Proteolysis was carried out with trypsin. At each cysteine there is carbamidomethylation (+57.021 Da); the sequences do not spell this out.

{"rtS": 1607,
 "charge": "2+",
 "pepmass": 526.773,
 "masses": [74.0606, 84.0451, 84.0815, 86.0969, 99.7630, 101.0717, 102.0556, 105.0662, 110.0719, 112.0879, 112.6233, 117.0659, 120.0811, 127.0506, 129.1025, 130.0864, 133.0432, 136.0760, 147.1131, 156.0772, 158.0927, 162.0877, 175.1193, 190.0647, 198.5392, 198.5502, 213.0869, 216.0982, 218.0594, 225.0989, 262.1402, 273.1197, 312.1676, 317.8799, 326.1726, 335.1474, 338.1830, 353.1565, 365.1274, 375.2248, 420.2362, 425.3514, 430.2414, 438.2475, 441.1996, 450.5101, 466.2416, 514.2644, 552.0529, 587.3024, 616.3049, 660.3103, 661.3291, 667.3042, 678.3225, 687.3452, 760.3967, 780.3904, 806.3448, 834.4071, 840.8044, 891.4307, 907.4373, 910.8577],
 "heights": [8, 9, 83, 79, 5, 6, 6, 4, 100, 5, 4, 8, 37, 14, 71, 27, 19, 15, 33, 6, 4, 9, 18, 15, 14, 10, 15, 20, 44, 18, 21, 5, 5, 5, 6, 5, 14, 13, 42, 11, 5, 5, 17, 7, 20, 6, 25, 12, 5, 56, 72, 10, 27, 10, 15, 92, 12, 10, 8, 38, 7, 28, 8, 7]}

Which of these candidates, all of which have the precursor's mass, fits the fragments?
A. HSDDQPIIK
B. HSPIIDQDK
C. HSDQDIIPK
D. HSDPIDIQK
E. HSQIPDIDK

E, sequence HSQIPDIDK.

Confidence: 0.99
Assignments: 147.1131: y1, 262.1402: y2, 375.2248: y3, 587.3024: y5, 225.0989: b2, 353.1565: b3, 466.2416: b4, 678.3225: b6, 129.1025: y1-H2O, 130.0864: y1-NH3, 335.1474: b3-H2O, 660.3103: b6-H2O, 438.2475: a4, 326.1726: internal IPD, 441.1996: internal PDID, 84.0451: Imm-Q-NH3, 84.0815: Imm-K-NH3, 86.0969: Imm-L/I, 101.0717: Imm-Q, 110.0719: Imm-H